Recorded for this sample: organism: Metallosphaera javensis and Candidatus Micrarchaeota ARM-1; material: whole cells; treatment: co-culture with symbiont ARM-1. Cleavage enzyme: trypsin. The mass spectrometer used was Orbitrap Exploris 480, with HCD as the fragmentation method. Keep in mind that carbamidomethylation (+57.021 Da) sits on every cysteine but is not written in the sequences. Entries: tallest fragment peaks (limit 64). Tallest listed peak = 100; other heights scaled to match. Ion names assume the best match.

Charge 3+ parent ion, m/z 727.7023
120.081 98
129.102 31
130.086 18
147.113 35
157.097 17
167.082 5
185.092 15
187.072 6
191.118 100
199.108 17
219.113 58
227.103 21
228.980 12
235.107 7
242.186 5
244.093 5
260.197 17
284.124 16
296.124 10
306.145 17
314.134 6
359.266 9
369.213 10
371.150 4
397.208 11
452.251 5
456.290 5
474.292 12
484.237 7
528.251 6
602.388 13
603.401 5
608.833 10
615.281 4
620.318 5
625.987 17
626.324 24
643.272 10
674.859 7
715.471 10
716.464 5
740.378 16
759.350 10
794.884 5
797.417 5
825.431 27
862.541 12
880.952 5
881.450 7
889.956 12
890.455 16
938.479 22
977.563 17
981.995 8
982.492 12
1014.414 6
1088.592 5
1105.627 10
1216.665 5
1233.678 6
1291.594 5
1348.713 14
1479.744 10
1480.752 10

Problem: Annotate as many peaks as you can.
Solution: 147.113: y1; 260.197: y2; 359.266: y3; 474.292: y4; 602.388: y5; 715.471: y6; 862.541: y7; 977.563: y8; 1105.627: y9; 1233.678: y10; 1348.713: y11; 674.859: y11 2+; 1479.744: y12; 740.378: y12 2+; 825.431: y14 2+; 889.956: y15 2+; 938.479: y16 2+; 625.987: y16 3+; 981.995: y17 2+; 219.113: b2; 306.145: b3; 129.102: y1-H2O; 130.086: y1-NH3; 242.186: y2-H2O; 1088.592: y9-NH3; 1216.665: y10-NH3; 608.833: y10-NH3 2+; 880.952: y15-H2O 2+; 191.118: a2; 157.097: int(SP-CO); 167.082: int(SP-H2O); 185.092: int(SP); 187.072: int(EG); 199.108: int(PE-CO); 227.103: int(PE); 235.107: int(FS); 244.093: int(DQ); 284.124: int(PEG); 296.124: int(SPE-H2O); 314.134: int(SPE); 397.208: int(PEGL); 528.251: int(PEGLM); 643.272: int(PEGLMD); 120.081: F immonium; 626.324: y16 3+ M+1; 881.450: y15-H2O 2+ M+1; 890.455: y15 2+ M+1; 982.492: y17 2+ M+1; 1480.752: y12 M+1

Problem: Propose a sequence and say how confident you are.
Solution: AFSPEGLMDQQDFLKDVIK (confidence 0.99)